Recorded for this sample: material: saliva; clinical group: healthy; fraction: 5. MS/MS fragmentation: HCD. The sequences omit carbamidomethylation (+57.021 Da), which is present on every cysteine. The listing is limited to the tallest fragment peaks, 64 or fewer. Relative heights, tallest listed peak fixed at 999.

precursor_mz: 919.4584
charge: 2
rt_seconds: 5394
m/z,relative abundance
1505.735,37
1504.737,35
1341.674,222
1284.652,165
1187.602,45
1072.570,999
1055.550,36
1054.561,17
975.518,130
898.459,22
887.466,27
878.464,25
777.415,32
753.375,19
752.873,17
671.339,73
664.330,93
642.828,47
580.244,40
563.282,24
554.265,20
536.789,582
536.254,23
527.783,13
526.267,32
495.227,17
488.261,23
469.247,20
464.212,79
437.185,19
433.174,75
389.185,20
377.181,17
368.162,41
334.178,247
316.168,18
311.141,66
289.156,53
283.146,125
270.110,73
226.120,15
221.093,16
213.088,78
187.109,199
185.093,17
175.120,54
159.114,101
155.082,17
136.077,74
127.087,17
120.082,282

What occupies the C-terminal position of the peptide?
R (arginine).

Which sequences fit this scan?
SVFYGPDPPTITVSSDR
Estimated confidence: 99%
Could also be: none found

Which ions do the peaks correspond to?
- 175.120: y1
- 377.181: y3
- 464.212: y4
- 563.282: y5
- 664.330: y6
- 777.415: y7
- 878.464: y8
- 975.518: y9
- 488.261: y9++
- 1072.570: y10
- 536.789: y10++
- 1187.602: y11
- 1284.652: y12
- 642.828: y12++
- 1341.674: y13
- 671.339: y13++
- 1504.737: y14
- 752.873: y14++
- 187.109: b2
- 334.178: b3
- 554.265: b5
- 1054.561: y10-H2O
- 1055.550: y10-NH3
- 527.783: y10-H2O++
- 316.168: b3-H2O
- 536.254: b5-H2O
- 159.114: a2
- 526.267: a5
- 127.087: internal GP-CO
- 155.082: internal GP
- 185.093: internal PD-CO
- 213.088: internal PD
- 221.093: internal YG
- 270.110: internal GPD
- 283.146: internal FY-CO
- 311.141: internal FY
- 368.162: internal FYG
- 433.174: internal YGPD
- 120.082: F immonium
- 136.077: Y immonium
- 753.375: y14++ iso1
- 1505.735: y14 iso1

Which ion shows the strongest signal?
At m/z 1072.570 the ion is y10, which denotes the last 10 residues (PPTITVSSDR), charge 1+.